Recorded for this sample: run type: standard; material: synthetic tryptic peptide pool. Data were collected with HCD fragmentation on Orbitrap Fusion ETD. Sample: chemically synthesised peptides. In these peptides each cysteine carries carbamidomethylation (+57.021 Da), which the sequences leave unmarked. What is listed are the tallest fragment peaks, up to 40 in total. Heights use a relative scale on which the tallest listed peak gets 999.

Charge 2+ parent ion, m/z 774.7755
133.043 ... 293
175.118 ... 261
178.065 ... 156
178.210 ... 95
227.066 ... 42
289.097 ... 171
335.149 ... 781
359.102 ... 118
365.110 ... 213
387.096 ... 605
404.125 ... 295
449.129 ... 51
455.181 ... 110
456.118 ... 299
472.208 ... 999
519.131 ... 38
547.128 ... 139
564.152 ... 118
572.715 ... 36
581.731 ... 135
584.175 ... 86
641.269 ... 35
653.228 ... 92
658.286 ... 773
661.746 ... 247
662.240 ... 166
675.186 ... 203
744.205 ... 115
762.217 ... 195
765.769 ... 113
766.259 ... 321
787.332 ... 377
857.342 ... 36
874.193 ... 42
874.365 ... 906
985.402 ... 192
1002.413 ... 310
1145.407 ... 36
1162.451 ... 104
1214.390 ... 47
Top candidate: (-17.03)-QDCCQSEWHCR
Reliability: confident
Calculated monoisotopic mass: 1547.5340 Da
Share of listed intensity explained: 87%
Cleavages seen: 9 of 10
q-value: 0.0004
Peak assignments: [(133.043, "immonium C(cam)"), (175.118, "y1"), (227.066, "b2"), (289.097, "CQ internal"), (335.149, "y2"), (359.102, "a3"), (387.096, "b3"), (449.129, "CCQ internal"), (455.181, "y3-NH3"), (472.208, "y3"), (519.131, "a4"), (547.128, "b4"), (564.152, "DCCQ internal"), (572.715, "y8-H2O^2"), (581.731, "y8^2"), (641.269, "y4-NH3"), (653.228, "y9-NH3^2"), (658.286, "y4"), (661.746, "y9^2"), (662.240, "y9^2 iso1"), (675.186, "b5"), (744.205, "b6-H2O"), (762.217, "b6"), (765.769, "precursor-H2O^2"), (766.259, "precursor-NH3^2"), (787.332, "y5"), (857.342, "y6-NH3"), (874.365, "y6"), (985.402, "y7-NH3"), (1002.413, "y7"), (1162.451, "y8"), (1214.390, "b9")]